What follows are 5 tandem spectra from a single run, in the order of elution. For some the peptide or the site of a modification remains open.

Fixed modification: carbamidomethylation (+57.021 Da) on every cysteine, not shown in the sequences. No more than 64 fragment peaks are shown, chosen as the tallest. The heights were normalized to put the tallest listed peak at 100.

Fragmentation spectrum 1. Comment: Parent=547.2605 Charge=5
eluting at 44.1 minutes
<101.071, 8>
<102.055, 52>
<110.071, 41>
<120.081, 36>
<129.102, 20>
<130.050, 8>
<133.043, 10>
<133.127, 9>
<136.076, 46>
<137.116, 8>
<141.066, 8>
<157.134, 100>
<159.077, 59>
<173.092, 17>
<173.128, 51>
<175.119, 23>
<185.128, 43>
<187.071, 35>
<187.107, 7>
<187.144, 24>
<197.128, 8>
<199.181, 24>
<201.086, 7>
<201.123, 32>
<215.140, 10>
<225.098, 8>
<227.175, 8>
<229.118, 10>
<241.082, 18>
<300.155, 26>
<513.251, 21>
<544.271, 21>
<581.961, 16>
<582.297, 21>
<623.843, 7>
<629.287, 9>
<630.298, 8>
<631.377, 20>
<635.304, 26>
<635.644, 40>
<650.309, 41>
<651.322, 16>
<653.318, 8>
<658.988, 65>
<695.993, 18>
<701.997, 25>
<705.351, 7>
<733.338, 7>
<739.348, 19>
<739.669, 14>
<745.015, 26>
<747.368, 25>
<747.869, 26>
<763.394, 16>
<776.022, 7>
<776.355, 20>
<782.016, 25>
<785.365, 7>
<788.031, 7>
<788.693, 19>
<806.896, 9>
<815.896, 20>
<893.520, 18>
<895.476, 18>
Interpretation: ALDAEEEACLHSCAGKLIHSN[Deamidated]HRL
Assignment confidence: 0.50
Lower-ranked matches: nothing close
What each peak is: 623.84 y(11) 2+, 815.90 y(14) 2+, 544.27 y(14) 3+, 581.96 y(15) 3+, 635.30 y(16) 3+, 658.99 y(17) 3+, 702.00 y(18) 3+, 745.02 y(19) 3+, 788.03 y(20) 3+, 185.13 b(2), 300.16 b(3), 629.29 b(6), 747.37 y(6)-NH3, 806.90 y(14)-H2O 2+, 157.13 a(2), 110.07 immonium H, 133.04 immonium C(cam), 582.30 y(15) 3+ isotope, 635.64 y(16) 3+ isotope

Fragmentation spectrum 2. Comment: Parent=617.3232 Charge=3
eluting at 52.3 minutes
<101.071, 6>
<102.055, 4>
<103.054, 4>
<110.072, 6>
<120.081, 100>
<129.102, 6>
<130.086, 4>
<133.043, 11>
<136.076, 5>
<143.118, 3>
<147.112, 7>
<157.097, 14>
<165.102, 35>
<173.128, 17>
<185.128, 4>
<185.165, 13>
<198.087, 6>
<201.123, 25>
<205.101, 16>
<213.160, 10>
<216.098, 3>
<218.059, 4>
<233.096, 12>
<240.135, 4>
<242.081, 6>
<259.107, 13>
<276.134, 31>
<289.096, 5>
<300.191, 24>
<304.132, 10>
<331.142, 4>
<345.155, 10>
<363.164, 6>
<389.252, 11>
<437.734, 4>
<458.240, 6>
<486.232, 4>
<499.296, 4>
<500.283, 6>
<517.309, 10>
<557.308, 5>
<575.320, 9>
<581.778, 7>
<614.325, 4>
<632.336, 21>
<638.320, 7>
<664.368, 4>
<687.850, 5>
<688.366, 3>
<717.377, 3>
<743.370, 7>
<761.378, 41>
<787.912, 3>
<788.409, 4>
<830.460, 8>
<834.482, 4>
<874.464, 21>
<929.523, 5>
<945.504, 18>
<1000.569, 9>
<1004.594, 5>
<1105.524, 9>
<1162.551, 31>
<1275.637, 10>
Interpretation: FQSIVIGCALEDQ[Deamidated]KKI
Assignment confidence: 0.60
Lower-ranked matches: nothing close
What each peak is: 945.50 y(8), 1162.55 y(10), 581.78 y(10) 2+, 1275.64 y(11), 638.32 y(11) 2+, 787.91 y(14) 2+, 276.13 b(2), 363.16 b(3), 575.32 b(5), 259.11 b(2)-NH3, 345.16 b(3)-H2O, 458.24 b(4)-H2O, 557.31 b(5)-H2O, 289.10 int(GCA), 300.19 int(SIV), 331.14 int(IGC), 101.07 immonium Q, 102.06 immonium E, 120.08 immonium F, 133.04 immonium C(cam), 788.41 y(14) 2+ isotope

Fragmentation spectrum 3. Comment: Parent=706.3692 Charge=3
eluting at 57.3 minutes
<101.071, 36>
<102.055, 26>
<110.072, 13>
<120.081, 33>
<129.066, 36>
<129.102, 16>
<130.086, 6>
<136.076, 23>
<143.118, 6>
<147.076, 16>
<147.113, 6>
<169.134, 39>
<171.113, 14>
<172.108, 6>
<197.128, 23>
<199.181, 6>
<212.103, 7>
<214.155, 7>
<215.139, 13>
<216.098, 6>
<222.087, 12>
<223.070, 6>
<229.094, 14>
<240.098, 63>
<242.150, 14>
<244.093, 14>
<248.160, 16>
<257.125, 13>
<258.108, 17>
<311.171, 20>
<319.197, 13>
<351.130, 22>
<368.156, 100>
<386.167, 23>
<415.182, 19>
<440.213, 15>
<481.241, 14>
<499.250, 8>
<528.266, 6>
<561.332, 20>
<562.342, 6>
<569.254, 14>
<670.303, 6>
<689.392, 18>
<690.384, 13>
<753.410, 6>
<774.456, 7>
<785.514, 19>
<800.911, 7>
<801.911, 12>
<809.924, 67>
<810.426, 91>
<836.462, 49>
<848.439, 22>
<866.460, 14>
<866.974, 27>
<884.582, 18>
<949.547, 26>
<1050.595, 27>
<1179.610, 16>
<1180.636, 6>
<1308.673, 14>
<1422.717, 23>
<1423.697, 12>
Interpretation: EQQLPVN[Deamidated]EETLFQKATKI
Assignment confidence: 0.40
Lower-ranked matches: EQQLPVNEETLFQ[Deamidated]KATKI, probability 0.20
What each peak is under the best match: 809.92 y(14) 2+, 258.11 b(2), 386.17 b(3), 499.25 b(4), 240.10 b(2)-H2O, 368.16 b(3)-H2O, 481.24 b(4)-H2O, 102.06 a(1), 101.07 immonium Q, 120.08 immonium F, 810.43 y(14) 2+ isotope

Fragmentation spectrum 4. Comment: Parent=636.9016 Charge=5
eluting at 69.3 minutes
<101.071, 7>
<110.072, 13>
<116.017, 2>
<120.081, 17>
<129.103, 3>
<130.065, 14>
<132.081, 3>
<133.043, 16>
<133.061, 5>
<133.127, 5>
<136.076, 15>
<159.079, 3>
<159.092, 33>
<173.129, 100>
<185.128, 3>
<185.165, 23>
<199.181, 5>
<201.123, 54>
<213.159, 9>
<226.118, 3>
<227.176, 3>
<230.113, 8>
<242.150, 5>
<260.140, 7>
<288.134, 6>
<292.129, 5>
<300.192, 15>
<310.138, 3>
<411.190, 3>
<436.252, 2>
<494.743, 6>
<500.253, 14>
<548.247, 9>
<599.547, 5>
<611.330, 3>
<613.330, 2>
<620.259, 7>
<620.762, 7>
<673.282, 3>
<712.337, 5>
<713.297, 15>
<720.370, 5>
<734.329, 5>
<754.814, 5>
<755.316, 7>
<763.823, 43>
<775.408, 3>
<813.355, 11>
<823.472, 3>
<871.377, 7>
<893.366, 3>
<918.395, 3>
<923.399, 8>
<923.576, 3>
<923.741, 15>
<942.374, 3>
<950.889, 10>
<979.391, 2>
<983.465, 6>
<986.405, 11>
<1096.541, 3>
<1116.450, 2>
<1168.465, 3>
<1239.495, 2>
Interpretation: SLVLQRPQTWADCVTWACHHWHTQY
Assignment confidence: 0.99
Lower-ranked matches: nothing close
Cleavages seen: 16 of 24
What each peak is: 310.14 y(2), 411.19 y(3), 548.25 y(4), 734.33 y(5), 871.38 y(6), 1168.47 y(8), 1239.50 y(9), 620.26 y(9) 2+, 713.30 y(10) 2+, 763.82 y(11) 2+, 813.36 y(12) 2+, 893.37 y(13) 2+, 950.89 y(14) 2+, 986.41 y(15) 2+, 923.40 y(21) 3+, 201.12 b(2), 300.19 b(3), 292.13 y(2)-H2O, 754.81 y(11)-H2O 2+, 755.32 y(11)-NH3 2+, 942.37 y(14)-NH3 2+, 173.13 a(2), 185.17 int(LV-CO), 213.16 int(LV), 226.12 int(PQ), 230.11 int(QT), 242.15 int(LQ), 260.14 int(TW-CO), 288.13 int(TW), 101.07 immonium Q, 110.07 immonium H, 133.04 immonium C(cam), 136.08 immonium Y, 159.09 immonium W, 620.76 y(9) 2+ isotope, 923.74 y(21) 3+ isotope

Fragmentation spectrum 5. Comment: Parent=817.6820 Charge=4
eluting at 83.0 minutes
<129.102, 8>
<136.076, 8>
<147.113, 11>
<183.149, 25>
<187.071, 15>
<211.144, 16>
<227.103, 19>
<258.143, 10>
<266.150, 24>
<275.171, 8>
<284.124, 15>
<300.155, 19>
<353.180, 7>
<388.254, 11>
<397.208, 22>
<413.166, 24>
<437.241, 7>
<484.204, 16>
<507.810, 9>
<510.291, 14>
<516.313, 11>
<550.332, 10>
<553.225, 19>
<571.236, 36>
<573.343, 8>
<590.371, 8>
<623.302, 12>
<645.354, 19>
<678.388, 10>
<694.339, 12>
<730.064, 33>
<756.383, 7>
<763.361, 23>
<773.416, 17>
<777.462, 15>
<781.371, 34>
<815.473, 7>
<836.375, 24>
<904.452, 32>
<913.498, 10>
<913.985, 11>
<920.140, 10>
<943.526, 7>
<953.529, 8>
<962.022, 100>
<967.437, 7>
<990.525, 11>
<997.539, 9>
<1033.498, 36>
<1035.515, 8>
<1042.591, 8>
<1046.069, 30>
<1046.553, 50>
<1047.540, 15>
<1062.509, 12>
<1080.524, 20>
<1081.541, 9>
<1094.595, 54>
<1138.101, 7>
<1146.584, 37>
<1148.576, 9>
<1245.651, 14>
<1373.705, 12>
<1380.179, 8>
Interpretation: ADIPLPEGEASPPAPPLKQ[Deamidated]VLEMQEQLQKL
Assignment confidence: 0.80
Lower-ranked matches: ADIPLPEGEASPPAPPLKQVLEMQ[Deamidated]EQLQKL, probability 0.05
What each peak is under the best match: 388.25 y(3), 1146.58 y(9), 913.50 y(15) 2+, 962.02 y(16) 2+, 997.54 y(17) 2+, 1046.07 y(18) 2+, 1094.60 y(19) 2+, 730.06 y(19) 3+, 1138.10 y(20) 2+, 920.14 y(25) 3+, 187.07 b(2), 300.16 b(3), 397.21 b(4), 510.29 b(5), 1080.52 b(11), 953.53 y(16)-NH3 2+, 904.45 b(9)-H2O, 1062.51 b(11)-H2O, 266.15 int(PPA), 284.12 int(PEG), 353.18 int(ASPP), 413.17 int(PEGE), 623.30 int(PLPEGE)

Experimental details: The biological source of the sample is Homo sapiens. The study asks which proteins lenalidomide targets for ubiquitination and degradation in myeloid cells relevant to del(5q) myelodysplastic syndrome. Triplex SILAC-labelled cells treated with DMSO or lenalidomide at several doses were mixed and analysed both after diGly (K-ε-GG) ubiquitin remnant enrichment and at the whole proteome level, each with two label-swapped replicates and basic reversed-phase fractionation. Sample conditions: extract: diGly (K-epsilon-GG) ubiquitin remnant enrichment; method: triplex SILAC (light/medium/heavy), basic reversed-phase fractionation, Q Exactive; silac mix: light DMSO, medium lenalidomide 1 uM, heavy lenalidomide 10 uM; fraction: 4. Peptide fragmentation: HCD.